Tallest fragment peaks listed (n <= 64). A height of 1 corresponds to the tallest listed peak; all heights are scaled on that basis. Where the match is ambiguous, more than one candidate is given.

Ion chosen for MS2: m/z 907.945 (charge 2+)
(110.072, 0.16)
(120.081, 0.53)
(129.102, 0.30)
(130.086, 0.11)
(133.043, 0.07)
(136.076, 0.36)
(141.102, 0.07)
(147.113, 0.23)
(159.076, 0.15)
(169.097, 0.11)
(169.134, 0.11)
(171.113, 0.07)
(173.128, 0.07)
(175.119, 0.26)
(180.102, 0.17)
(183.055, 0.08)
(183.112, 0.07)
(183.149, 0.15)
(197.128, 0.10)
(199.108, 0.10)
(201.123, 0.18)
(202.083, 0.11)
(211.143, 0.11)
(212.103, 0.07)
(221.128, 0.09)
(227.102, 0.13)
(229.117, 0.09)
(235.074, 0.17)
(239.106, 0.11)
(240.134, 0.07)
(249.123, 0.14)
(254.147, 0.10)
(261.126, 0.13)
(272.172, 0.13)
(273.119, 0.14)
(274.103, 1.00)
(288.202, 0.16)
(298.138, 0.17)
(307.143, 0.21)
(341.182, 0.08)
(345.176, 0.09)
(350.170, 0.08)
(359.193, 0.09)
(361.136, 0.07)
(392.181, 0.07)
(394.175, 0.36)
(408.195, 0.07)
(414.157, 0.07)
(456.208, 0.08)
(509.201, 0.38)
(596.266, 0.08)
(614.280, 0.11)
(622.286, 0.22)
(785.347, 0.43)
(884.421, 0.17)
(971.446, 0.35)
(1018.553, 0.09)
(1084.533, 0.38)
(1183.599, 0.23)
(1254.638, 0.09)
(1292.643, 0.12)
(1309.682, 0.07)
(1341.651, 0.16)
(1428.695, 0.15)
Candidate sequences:
- TGDLSSAVLSVYIDSC[Carbamidomethyl]K [99%]
Modifications: carbamidomethylation on C16
Elemental formula: C77H127N19O29S
Matched intensity: 58%
Peaks accounted for: 129.102: y1-H2O | 130.086: y1-NH3 | 133.043: Imm-C(cam) | 136.076: Imm-Y | 147.113: y1 | 159.076: b2 | 171.113: int. AV | 173.128: int. LS-CO | 183.112: int. LS-H2O | 201.123: int. LS | 229.117: int. DL | 274.103: b3 | 307.143: y2 | 345.176: int. SSAV | 350.170: int. SVY | 359.193: int. LSSA | 392.181: int. YID | 394.175: y3 | 456.208: b5-H2O | 509.201: y4 | 614.280: b7-H2O | 622.286: y5 | 785.347: y6 | 884.421: y7 | 971.446: y8 | 1084.533: y9 | 1183.599: y10 | 1254.638: y11 | 1428.695: y13

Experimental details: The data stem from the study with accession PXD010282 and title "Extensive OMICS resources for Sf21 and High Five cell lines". The study covers Spodoptera frugiperda and Trichoplusia ni. The sample: strain: Sf21; material: cells; extract: tryptic peptides, high pH reversed-phase prefractionated; method: MaxQuant Andromeda peak list, HCD FTMS. Digestion protease: trypsin. Multiply charged fragments may be listed at their singly charged m/z, since the data were charge-deconvoluted.